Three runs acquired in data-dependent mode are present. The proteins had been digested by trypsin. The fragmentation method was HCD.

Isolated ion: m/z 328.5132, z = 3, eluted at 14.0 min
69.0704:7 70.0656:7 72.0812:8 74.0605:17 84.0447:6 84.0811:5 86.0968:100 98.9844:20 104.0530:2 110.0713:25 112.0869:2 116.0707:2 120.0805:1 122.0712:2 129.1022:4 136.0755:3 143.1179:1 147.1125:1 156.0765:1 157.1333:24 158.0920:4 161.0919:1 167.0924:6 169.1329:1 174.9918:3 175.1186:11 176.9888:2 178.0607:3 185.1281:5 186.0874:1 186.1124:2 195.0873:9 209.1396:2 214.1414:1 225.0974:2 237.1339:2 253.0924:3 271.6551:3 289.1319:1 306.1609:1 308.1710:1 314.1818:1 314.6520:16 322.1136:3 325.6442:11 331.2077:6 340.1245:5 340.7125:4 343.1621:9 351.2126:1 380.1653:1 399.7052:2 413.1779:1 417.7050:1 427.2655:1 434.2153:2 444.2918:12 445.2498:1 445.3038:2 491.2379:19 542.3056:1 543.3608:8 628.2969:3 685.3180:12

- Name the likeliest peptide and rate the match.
  1. TSDHVLGVR, 95%

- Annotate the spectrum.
  175.12 y1 | 331.21 y3 | 444.29 y4 | 543.36 y5 | 340.71 y6(2+) | 158.09 y1-NH3 | 314.18 y3-NH3 | 427.27 y4-NH3 | 74.06 a1 | 161.09 a2 | 209.14 HV-CO internal | 225.10 DH-CO internal | 237.13 HV internal | 253.09 DH internal | 322.11 SDH-H2O internal | 340.12 SDH internal | 72.08 imm V | 86.10 imm L/I | 110.07 imm H | 112.09 imm R-NH3
Another precursor seems to contribute: IAIGHGQMR/3 at m/z 328.18, with 185.13 b2 | 306.16 y2 | 434.22 y3 | 491.24 y4 | 628.30 y5 | 685.32 y6